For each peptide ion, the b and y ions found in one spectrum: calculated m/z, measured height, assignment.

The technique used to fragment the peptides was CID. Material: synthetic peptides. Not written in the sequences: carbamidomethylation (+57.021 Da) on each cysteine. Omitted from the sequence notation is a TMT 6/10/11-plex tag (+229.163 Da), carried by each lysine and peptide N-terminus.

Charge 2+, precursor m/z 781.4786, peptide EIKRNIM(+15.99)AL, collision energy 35
350.174  16 = y3
359.213  213 = b1
463.258  33 = y4
472.297  246 = b2
493.332  246 = b4 2+
545.834  65 = y7 2+
550.353  442 = b5 2+
577.301  16 = y5
602.376  459 = y8 2+
606.895  802 = b6 2+
680.413  999 = b7 2+
715.931  917 = b8 2+
733.403  197 = y6
829.555  164 = b3
985.656  65 = b4
1090.660  65 = y7
1099.699  33 = b5
1203.745  147 = y8
1212.783  65 = b6

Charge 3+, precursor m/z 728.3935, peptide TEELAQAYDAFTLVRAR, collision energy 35
431.767  77 = y7 2+
460.260  154 = b2
467.285  999 = y8 2+
501.326  77 = y4
524.799  154 = y9 2+
589.303  384 = b3
606.330  384 = y10 2+
614.410  77 = y5
641.849  154 = y11 2+
702.387  615 = b4
705.878  154 = y12 2+
715.457  230 = y6
741.397  77 = y13 2+
773.424  461 = b5
797.939  307 = y14 2+
862.526  384 = y7
901.483  461 = b6
926.981  230 = y16 2+
933.563  230 = y8
969.512  384 = b15 2+
972.520  384 = b7
1005.031  307 = b16 2+
1250.610  461 = b9

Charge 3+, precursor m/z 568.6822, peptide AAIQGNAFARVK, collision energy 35
188.642  20 = y1 2+
301.207  220 = b1
316.226  30 = y3 2+
351.745  40 = y4 2+
372.244  280 = b2
376.276  480 = y1
425.279  50 = y5 2+
460.798  110 = y6 2+
475.344  490 = y2
485.328  410 = b3
517.819  50 = y7 2+
546.330  270 = y8 2+
610.359  340 = y9 2+
613.387  230 = b4
615.351  679 = b10 2+
631.445  30 = y3
664.885  160 = b11 2+
666.901  470 = y10 2+
670.409  100 = b5
702.482  999 = y4
784.451  170 = b6
849.551  30 = y5
855.489  250 = b7
920.588  20 = y6
1002.557  40 = b8
1034.631  10 = y7
1073.594  30 = b9
1091.652  50 = y8
1219.711  30 = y9

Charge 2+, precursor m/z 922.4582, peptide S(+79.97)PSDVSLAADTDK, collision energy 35
376.276  889 = y1
397.169  490 = b1
481.771  10 = y7 2+
491.303  50 = y2
494.221  20 = b2
525.287  10 = y8 2+
574.822  60 = y9 2+
581.253  60 = b3
592.350  799 = y3
632.335  20 = y10 2+
696.280  739 = b4
707.377  220 = y4
724.378  40 = y12 2+
778.414  310 = y5
795.349  470 = b5
849.452  460 = y6
882.381  649 = b6
962.536  210 = y7
995.465  40 = b7
1049.568  519 = y8
1066.502  170 = b8
1137.539  150 = b9
1148.636  969 = y9
1252.566  410 = b10
1263.663  130 = y10
1350.695  20 = y11
1353.614  30 = b11
1447.748  999 = y12
1468.641  390 = b12

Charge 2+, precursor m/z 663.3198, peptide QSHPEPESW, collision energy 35
292.129  90 = y2
358.229  20 = b1
404.711  210 = b5 2+
421.172  10 = y3
445.261  30 = b2
453.238  50 = b6 2+
518.225  979 = y4
561.275  190 = b8 2+
582.320  539 = b3
647.267  40 = y5
679.372  10 = b4
744.320  280 = y6
808.415  999 = b5
1034.510  20 = b7

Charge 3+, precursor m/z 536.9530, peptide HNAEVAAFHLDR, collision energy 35
175.119  100 = y1
241.140  120 = b2 2+
270.648  120 = y4 2+
276.658  180 = b3 2+
290.146  50 = y2
341.180  569 = b4 2+
344.182  130 = y5 2+
367.229  70 = b1
379.701  90 = y6 2+
390.714  500 = b5 2+
403.230  999 = y3
415.219  170 = y7 2+
426.232  529 = b6 2+
461.751  250 = b7 2+
464.754  200 = y8 2+
481.272  70 = b2
529.275  40 = y9 2+
540.289  20 = y4
552.309  80 = b3
564.793  10 = y10 2+
603.815  180 = b9 2+
621.815  30 = y11 2+
660.357  100 = b10 2+
681.352  290 = b4
687.357  360 = y5
717.870  450 = b11 2+
758.394  280 = y6
780.420  100 = b5
829.432  280 = y7
851.457  70 = b6
922.494  80 = b7
928.500  80 = y8
1057.542  20 = y9
1069.563  50 = b8

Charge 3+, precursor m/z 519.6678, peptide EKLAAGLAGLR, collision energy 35
175.119  150 = y1
288.203  20 = y2
329.206  10 = y7 2+
345.224  170 = y3
359.213  380 = b1
415.281  330 = b3 2+
416.262  150 = y4
450.800  629 = b4 2+
486.318  280 = b5 2+
514.829  230 = b6 2+
529.346  30 = y5
571.371  659 = b7 2+
586.367  200 = y6
599.895  350 = y10 2+
606.889  619 = b8 2+
635.400  999 = b9 2+
657.404  310 = y7
691.942  380 = b10 2+
716.471  40 = b2
728.441  180 = y8
841.525  110 = y9
900.592  20 = b4
1269.793  10 = b9

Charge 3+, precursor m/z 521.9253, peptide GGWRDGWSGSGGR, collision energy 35
175.119  207 = y1
287.192  69 = b1
289.162  69 = y3
343.700  276 = b4 2+
344.213  138 = b2
353.667  103 = y7 2+
376.194  379 = y4
401.214  827 = b5 2+
429.725  138 = b6 2+
433.215  344 = y5
439.691  69 = y9 2+
517.742  34 = y10 2+
530.292  207 = b3
566.280  138 = b8 2+
594.791  276 = b9 2+
610.781  172 = y11 2+
638.307  413 = b10 2+
639.292  241 = y12 2+
666.818  344 = b11 2+
686.394  138 = b4
695.328  999 = b12 2+
706.327  138 = y7
763.348  448 = y8
878.375  172 = y9